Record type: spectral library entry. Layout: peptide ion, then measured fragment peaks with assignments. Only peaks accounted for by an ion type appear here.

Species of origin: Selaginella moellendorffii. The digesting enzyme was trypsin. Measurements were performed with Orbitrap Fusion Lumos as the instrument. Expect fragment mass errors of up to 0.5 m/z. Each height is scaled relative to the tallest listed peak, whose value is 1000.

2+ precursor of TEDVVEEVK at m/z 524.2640
[203.21,81] a2
[231.12,143] b2
[246.23,21] y2
[346.18,86] b3
[375.43,36] y3
[417.38,91] a4
[427.30,27] b4-H2O
[445.31,134] b4
[446.27,29] b4 13C
[504.40,154] y4
[505.36,36] y4 13C
[515.64,286] prec-H2O^2
[544.36,39] b5
[603.52,304] y5
[604.50,86] y5 13C
[673.55,23] b6
[702.57,118] y6
[703.57,54] y6 13C
[802.55,38] b7
[803.55,15] b7 13C
[817.62,1000] y7
[818.58,437] y7 13C
[901.70,31] b8
[902.66,22] b8 13C
Estimated confidence: confident

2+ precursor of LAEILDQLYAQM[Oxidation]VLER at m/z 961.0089
[663.52,219] y5
[766.59,152] b7-NH3
[783.61,321] b7
[784.41,175] b7 13C
[791.68,420] y6
[792.80,149] y6 13C
[862.62,737] y7
[863.63,161] y7 13C
[896.76,573] b8
[897.80,170] b8 13C
[1025.71,1000] y8
[1026.66,226] y8 13C
[1059.74,362] b9
[1138.82,439] y9
[1139.83,168] y9 13C
[1258.98,208] b11
[1266.96,256] y10
[1381.85,355] y11
[1406.01,149] b12
[1495.05,161] y12
[1505.13,240] b13
[1618.21,280] b14
Estimated confidence: confident